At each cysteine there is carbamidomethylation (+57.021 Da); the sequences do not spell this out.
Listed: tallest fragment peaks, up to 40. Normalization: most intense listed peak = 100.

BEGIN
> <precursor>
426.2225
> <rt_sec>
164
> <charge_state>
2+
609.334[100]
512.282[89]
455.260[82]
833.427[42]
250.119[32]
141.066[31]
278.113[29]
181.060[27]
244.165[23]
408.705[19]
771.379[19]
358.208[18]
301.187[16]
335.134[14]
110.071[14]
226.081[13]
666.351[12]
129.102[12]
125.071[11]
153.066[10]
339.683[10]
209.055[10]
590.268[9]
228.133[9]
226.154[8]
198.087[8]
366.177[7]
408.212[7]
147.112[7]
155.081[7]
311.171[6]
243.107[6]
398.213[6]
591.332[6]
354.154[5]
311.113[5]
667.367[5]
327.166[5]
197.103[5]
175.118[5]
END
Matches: {"AGNPGPGGPK": "high, 99%"}
Elemental formula: C36H58N12O12
Theoretical neutral mass: 850.4297 Da
Precursor mass error: +0.9 ppm
Share of listed intensity explained: 54%
Cleavages seen: 7 of 9
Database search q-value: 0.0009
Observed mass: 850.430 Da
Stretches of unproven order: A1-N3
Peak assignments:
y1-H2O+	129.102
y1+	147.112
int PG	155.081
b3-NH3+	226.081
y2-H2O+	226.154
y5++	228.133
b3+	243.107
y2+	244.165
y3+	301.187
y4+	358.208
int NPGP	366.177
y5+	455.260
y6+	512.282
b8-H2O+	590.268
y7+	609.334

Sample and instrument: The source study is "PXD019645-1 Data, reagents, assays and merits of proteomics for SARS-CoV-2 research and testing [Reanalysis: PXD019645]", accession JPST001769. Enzyme: trypsin. Acquisition instrument: Orbitrap Fusion Lumos.